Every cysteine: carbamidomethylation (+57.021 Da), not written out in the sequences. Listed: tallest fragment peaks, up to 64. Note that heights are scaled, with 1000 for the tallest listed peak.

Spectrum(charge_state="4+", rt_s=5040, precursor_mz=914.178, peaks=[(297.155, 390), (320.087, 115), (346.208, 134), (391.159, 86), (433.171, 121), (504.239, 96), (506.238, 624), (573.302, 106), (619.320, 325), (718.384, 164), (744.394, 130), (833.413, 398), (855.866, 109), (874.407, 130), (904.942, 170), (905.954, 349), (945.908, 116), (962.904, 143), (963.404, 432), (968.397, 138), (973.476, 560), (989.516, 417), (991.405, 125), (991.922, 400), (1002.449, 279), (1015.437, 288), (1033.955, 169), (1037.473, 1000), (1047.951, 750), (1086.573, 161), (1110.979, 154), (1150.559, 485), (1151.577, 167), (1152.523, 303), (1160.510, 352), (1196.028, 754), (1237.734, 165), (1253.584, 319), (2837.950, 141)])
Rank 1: AVVDCGFEHPSEVQHECIPQAILGM(+15.99)DVICQAK
Match confidence: high
Mods: oxidation on M25
Monoisotopic mass: 3652.6782 Da
Explained intensity: 56%
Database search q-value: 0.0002
Observed mass: 3652.683 Da
Residues the ladder does not order: A1-H9, P10-C17, P19-Q20, G24-M25, Q30-K32
Ion assignments:
1037.473,y9
1196.028,b21^2
1047.951,b18^2
506.238,y4
973.476,y9-CH4SO
1150.559,y10
833.413,y7
297.155,int. PQA
1160.510,b20^2
619.320,y5
1015.437,b9
718.384,y6
346.208,y3
991.405,b17^2

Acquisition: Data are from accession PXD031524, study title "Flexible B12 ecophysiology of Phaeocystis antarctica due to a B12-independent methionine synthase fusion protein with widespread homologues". This sample is of Phaeocystis antarctica origin. Protease for the digest: trypsin. Source instrument: Q Exactive.